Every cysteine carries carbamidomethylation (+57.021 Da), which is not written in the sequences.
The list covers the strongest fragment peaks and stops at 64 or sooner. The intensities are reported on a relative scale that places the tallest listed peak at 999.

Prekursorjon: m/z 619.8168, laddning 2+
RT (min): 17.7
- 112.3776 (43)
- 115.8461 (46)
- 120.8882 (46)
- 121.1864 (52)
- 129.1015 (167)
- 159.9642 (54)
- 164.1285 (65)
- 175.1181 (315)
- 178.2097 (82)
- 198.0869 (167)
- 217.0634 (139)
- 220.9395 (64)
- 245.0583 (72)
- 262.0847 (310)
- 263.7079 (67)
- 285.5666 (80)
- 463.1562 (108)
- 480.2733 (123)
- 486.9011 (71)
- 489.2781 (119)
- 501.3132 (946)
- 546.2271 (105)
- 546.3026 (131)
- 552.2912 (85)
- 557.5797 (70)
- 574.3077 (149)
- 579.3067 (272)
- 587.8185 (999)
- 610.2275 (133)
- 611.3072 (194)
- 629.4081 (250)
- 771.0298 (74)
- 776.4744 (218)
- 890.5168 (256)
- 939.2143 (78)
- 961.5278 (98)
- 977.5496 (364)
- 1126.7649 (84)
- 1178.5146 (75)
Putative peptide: M(+15.99)NSNFKPTKR
Match probability: 0.99
Also possible: nothing close
Mods: oxidation on M1
Formula: C52H87N17O16S
Taxon: Flavobacterium johnsoniae
Fragment annotation: 175.1181 -> y1, 198.0869 -> b2-CH4SO, 245.0583 -> b2-NH3, 262.0847 -> b2, 463.1562 -> b4, 480.2733 -> y8-H2O++, 489.2781 -> y8++, 501.3132 -> y4, 546.2271 -> b5-CH4SO, 546.3026 -> y9++, 587.8185 -> precursor-CH4SO++, 610.2275 -> b5, 611.3072 -> precursor-NH3++, 629.4081 -> y5, 776.4744 -> y6, 890.5168 -> y7, 977.5496 -> y8

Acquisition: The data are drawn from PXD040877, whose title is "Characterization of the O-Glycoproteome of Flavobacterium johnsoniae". Derived from Flavobacterium johnsoniae UW101. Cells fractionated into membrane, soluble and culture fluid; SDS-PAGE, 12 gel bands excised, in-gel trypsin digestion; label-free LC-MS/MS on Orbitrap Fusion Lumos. Proteolytic enzyme: trypsin. Which instrument? Orbitrap Fusion Lumos.